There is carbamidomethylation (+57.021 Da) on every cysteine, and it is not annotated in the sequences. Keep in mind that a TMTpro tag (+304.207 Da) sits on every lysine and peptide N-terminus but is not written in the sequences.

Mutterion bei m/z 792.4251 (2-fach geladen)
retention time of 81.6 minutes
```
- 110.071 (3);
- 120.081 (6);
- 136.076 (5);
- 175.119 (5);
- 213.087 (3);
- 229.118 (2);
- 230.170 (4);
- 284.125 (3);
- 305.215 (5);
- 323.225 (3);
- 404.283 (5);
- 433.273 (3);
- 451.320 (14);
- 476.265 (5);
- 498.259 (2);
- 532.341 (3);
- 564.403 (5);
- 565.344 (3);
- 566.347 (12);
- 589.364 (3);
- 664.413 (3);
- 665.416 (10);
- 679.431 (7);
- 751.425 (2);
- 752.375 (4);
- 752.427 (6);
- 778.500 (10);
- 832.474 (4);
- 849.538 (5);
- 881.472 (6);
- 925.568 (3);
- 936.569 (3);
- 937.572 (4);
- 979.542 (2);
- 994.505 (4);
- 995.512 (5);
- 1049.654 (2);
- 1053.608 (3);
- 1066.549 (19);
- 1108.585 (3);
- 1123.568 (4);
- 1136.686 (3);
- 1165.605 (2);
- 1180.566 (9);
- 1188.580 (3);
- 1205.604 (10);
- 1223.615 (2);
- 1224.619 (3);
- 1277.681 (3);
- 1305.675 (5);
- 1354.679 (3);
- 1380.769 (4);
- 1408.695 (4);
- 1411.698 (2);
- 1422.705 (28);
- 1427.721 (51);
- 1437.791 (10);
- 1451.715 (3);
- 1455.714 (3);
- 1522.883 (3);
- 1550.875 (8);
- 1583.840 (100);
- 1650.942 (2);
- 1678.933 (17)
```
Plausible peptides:
- VGEIEFEGLMR, probability 90%
Formula: C64[13C]7H115N15[15N]2O21S | Share of listed intensity explained: 33% | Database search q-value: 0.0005 | Organism: Rattus norvegicus | Order not fixed by the main ion series: G2-E3, I4-E5, L9-M10
Assignments: {"120.081": "Imm-F", "175.119": "y1", "305.215": "tag ion", "404.283": "b1", "476.265": "y4", "752.375": "y6", "832.474": "b5", "979.542": "b6", "994.505": "y8", "995.512": "y8 13C", "1108.585": "b7", "1165.605": "b8", "1180.566": "y10", "1583.840": "prec"}

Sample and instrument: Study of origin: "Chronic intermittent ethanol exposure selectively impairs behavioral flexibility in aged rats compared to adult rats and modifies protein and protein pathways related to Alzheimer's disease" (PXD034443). The sample was taken from Rattus norvegicus. Recorded for this sample: material: hippocampus; time: young adult (8 weeks old at start); tmt mix: ethanol gavage and water gavage rats; fraction: 22. Digestion was done with trypsin. The instrument in this experiment was Q Exactive HF.